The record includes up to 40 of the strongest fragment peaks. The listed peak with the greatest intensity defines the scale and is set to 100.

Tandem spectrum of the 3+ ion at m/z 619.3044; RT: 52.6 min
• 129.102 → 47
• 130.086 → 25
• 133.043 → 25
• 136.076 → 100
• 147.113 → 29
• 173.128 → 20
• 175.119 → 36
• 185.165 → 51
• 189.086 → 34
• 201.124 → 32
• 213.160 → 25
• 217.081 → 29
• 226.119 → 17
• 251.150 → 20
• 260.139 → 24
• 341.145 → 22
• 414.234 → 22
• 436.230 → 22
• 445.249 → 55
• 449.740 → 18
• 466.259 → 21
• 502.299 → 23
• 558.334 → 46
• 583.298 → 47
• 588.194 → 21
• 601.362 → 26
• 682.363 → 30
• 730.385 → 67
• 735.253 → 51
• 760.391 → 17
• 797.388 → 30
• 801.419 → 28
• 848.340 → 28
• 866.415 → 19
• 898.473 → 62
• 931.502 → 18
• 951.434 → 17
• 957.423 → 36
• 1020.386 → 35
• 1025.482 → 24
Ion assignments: 175.119 = y1; 445.249 = y5; 558.334 = y6; 730.385 = y8; 801.419 = y9; 898.473 = y10; 449.740 = y10(2+); 251.150 = b2; 436.230 = b4; 583.298 = b5; 682.363 = b6; 797.388 = b7; 957.423 = b8; 226.119 = PAG internal; 341.145 = PAGD internal; 133.043 = immonium C(cam)
Proposed peptides: {"HIGQFVDC(+57.02)PAGDIGVGGR selected as M+1": "99%"}
PTMs: carbamidomethylation on C8
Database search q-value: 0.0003

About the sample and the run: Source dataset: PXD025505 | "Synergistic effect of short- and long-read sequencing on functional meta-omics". The proteins had been digested by trypsin. Spectra were acquired on Q Exactive HF.